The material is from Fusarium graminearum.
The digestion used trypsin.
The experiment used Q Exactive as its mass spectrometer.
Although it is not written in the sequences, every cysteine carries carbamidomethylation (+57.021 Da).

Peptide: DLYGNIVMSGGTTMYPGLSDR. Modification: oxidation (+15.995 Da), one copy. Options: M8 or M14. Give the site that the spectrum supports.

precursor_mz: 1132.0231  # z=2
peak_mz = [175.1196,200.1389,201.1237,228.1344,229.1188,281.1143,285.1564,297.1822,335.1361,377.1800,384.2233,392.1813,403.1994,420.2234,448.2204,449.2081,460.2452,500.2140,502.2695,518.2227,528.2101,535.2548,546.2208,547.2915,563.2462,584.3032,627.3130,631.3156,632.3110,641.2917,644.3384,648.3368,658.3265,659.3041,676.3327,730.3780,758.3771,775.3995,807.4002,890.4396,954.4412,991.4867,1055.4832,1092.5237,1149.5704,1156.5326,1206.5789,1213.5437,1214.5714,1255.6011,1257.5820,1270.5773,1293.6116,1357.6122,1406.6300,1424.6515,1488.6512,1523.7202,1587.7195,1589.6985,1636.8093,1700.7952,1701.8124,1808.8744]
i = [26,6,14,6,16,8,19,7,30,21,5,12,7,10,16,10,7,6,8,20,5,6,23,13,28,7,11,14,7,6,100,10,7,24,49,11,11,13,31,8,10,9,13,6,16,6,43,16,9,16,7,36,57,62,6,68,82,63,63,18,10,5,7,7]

Position of the modification: M14. Written out: DLYGNIVMSGGTTM(+15.99)YPGLSDR. Ion(s) y11 at 1213.5437, y12 at 1270.5773 and y13 at 1357.6122: match for M14, no match for M8.

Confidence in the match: very high, 99%
Peaks accounted for:
- 175.1196: y1
- 200.1389: int NI-28
- 201.1237: a2
- 228.1344: int NI
- 229.1188: b2
- 285.1564: int GNI
- 335.1361: int YGN
- 377.1800: y3
- 384.2233: int GNIV
- 392.1813: b3
- 448.2204: int LYGN
- 449.2081: b4
- 535.2548: a5
- 546.2208: b5-17
- 547.2915: y5
- 563.2462: b5
- 627.3130: y6-17
- 644.3384: y6
- 648.3368: a6
- 658.3265: b6-18
- 659.3041: b6-17
- 676.3327: b6
- 758.3771: b7-17
- 775.3995: b7
- 807.4002: y7
- 890.4396: y8-64
- 954.4412: y8
- 991.4867: y9-64
- 1055.4832: y9
- 1156.5326: y10
- 1206.5789: y12-64
- 1213.5437: y11
- 1270.5773: y12
- 1293.6116: y13-64
- 1357.6122: y13
- 1424.6515: y14-64
- 1488.6512: y14
- 1523.7202: y15-64
- 1587.7195: y15
- 1636.8093: y16-64
- 1700.7952: y16
- 1701.8124: y16+i